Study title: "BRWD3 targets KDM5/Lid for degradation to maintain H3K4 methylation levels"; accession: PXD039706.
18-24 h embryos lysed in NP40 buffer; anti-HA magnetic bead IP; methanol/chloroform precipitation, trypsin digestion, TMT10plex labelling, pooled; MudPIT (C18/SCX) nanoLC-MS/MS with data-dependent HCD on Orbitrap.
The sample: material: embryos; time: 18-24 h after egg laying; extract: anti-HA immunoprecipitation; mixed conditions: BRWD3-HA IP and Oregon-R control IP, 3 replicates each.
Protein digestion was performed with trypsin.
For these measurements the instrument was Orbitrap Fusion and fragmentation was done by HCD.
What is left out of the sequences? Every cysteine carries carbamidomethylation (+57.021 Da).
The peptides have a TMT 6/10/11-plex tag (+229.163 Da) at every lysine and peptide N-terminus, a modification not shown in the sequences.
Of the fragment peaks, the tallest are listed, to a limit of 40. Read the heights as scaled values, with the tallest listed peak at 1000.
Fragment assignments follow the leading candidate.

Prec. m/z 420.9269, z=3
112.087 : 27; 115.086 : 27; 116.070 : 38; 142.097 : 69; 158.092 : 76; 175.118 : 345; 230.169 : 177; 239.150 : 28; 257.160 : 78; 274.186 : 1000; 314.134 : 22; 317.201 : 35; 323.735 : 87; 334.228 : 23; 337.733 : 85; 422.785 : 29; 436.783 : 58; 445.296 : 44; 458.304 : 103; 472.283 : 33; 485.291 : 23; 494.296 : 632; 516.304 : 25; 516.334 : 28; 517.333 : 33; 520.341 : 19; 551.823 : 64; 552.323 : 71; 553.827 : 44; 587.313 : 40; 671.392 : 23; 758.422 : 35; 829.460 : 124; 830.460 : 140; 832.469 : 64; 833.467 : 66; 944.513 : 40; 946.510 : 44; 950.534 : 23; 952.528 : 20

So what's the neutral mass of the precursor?
(m/z − 1.00728) × 3 = 1259.759 Da.

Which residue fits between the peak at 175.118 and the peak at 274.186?
Gap: 99.068 | Match: valine (V) | Residue mass: 99.068

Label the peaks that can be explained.
y1 175.118, y2 274.186, y5 587.313, b1 317.201, b2(2+) 337.733, b4(2+) 436.783, b5(2+) 494.296, y1-NH3 158.092, y2-NH3 257.160, b5-H2O(2+) 485.291, int(PTD) 314.134, int(KPTD) 671.392, R-NH3 immonium 112.087, whole tag 230.169

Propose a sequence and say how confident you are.
SKPTDVR
Match probability: 99%

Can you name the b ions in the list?
b1, b2, b4 and b5.

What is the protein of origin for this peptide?
T-complex protein 1 subunit delta (CCT4, Q9VK69), residues 21 to 27.

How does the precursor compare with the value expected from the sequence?
Since the calculated m/z is 420.9274, the error works out to -1.2 ppm.

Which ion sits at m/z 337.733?
m/z 337.733 is due to b2(2+), that is, the first 2 residues (SK), charge 2+.